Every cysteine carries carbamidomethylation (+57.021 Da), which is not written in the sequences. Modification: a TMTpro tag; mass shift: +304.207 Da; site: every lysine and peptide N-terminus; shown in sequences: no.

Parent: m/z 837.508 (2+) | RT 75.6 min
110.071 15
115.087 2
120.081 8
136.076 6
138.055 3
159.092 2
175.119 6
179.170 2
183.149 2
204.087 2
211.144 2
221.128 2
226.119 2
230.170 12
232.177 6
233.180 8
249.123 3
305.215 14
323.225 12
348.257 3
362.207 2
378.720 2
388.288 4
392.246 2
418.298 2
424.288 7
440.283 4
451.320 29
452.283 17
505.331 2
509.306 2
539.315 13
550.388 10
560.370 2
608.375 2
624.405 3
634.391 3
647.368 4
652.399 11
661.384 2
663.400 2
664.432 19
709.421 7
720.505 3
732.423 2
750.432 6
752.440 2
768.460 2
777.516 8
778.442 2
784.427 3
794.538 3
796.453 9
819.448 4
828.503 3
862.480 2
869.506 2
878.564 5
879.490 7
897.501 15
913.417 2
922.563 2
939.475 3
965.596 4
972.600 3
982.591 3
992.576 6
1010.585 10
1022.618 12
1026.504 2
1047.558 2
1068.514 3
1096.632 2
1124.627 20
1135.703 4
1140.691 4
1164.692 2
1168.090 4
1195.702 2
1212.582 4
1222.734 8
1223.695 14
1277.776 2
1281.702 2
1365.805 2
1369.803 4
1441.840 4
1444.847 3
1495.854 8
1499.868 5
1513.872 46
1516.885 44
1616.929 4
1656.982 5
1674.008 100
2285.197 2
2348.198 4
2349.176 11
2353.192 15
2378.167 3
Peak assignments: 451.32: y1 +K, 550.39: y2 +V, 664.43: y3 +N, 777.52: y4 +I, 878.56: y5 +T, 965.60: y6 +S, 1022.62: y7 +G, 1135.70: y8 +L, 1222.73: y9 +S, 452.28: b1 +F, 539.32: b2 +S, 652.40: b3 +L, 709.42: b4 +G, 796.45: b5 +S, 897.50: b6 +T, 1010.59: b7 +I, 1124.63: b8 +N, 1223.70: b9 +V, 634.39: b3-H2O, 778.44: b5-H2O, 879.49: b6-H2O, 992.58: b7-H2O, 424.29: a1, 624.41: a3, 768.46: a5, 869.51: a6, 982.59: a7, 1096.63: a8, 1195.70: a9, 828.50: parent-H2O^2, 1674.01: parent, 120.08: immonium F, 305.22: cleaved tag
Proposed peptides:
1. FSLGSTINVK | near certain
Chemical formula: C64[13C]14H130N14[15N]4O21
Calculated mass: 1673.0009 Da
Cleavages seen: 9 of 9
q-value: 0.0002
Neutral mass: 1673.001 Da
Order not shown by the fragments: none

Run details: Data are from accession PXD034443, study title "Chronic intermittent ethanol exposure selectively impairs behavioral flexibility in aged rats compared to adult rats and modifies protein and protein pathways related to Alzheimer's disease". This one is from Rattus norvegicus. Experimental condition: material: hippocampus; time: aged (70 weeks old at start); tmt mix: ethanol gavage and water gavage rats; fraction: 20. Digestion of the proteins employed trypsin. Data were collected on Q Exactive HF.